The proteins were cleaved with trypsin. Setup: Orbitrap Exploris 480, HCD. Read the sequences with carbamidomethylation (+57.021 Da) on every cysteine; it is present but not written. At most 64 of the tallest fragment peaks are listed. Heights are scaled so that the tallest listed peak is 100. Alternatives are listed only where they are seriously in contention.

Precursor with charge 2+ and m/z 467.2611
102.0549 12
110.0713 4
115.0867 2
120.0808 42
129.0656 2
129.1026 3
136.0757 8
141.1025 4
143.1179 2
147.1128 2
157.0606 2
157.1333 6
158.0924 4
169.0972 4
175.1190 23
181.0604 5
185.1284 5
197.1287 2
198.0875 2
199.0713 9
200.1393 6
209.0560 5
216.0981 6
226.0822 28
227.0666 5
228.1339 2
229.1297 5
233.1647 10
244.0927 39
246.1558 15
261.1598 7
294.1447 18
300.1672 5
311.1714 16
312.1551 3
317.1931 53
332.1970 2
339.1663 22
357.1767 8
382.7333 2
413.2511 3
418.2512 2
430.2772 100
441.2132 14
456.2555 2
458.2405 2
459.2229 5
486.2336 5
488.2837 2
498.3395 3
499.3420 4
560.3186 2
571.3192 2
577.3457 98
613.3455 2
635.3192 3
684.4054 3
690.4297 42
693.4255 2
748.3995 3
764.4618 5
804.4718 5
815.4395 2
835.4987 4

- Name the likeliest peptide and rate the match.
  ENLFLAAR (99%)

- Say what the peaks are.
  102.0549,a1
120.0808,immonium F
157.1333,internal LA-CO
158.0924,y1-NH3
175.1190,y1
185.1284,internal LA
200.1393,internal NL-CO
216.0981,a2
226.0822,b2-H2O
227.0666,b2-NH3
228.1339,internal NL
229.1297,y2-NH3
233.1647,internal LF-CO
244.0927,b2
246.1558,y2
261.1598,internal LF
300.1672,y3-NH3
317.1931,y3
332.1970,internal FLA
339.1663,b3-H2O
357.1767,b3
413.2511,y4-NH3
430.2772,y4
486.2336,b4-H2O
488.2837,internal NLFL
560.3186,y5-NH3
577.3457,y5
690.4297,y6
804.4718,y7